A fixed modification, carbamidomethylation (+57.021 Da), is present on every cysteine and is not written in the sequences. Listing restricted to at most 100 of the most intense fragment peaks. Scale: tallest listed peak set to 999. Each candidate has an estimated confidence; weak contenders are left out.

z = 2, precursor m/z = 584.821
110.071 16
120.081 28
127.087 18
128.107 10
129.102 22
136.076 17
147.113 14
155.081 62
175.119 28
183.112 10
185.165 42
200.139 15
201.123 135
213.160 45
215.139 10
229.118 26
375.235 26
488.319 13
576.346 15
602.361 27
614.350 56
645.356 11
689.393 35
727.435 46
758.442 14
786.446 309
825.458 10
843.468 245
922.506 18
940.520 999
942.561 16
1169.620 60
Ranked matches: {"DLPGPSNLSLR": 0.99}
Elemental formula: C50H85N15O17
Explained intensity: 81%
Bonds covered: 8 of 10
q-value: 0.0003
Measured neutral mass: 1167.627 Da
Residues whose order the peaks leave open: D1-L2, S9-L10
Annotation: internal-PG-CO (127.09); internal-PG (155.08); y1 (175.12); a2 (201.12); b2 (229.12); y3 (375.24); y4 (488.32); y5 (602.36); y6 (689.39); y7 (786.45); y8-H2O (825.46); y8 (843.47); y9-H2O (922.51); y9 (940.52)

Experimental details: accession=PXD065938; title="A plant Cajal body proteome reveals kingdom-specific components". Material from Nicotiana benthamiana was analysed. Conditions of this sample: material: leaf nuclear fractions and isolated Cajal bodies; extract: fluorescence-activated sorted nuclei and particles, crosslink reversed; method: label-free, Orbitrap Exploris 480, top20 HCD; pooled peak list. Proteins were subjected to digestion with trypsin. Where isotope peaks gave a fragment's charge, it was converted to its singly charged m/z.